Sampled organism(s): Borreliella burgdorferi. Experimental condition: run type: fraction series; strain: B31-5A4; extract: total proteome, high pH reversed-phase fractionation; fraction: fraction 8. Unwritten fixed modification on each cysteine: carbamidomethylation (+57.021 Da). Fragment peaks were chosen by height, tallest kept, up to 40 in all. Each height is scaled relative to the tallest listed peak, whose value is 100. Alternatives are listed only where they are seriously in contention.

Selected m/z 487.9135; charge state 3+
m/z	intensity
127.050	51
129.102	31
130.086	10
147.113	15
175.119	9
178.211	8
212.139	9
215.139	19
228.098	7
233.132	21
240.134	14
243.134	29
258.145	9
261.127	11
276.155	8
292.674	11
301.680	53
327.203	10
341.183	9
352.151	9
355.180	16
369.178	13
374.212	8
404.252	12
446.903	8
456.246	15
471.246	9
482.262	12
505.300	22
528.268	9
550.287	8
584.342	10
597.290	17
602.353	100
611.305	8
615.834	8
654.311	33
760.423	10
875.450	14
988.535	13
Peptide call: unknown
Measured neutral mass: 1460.719 Da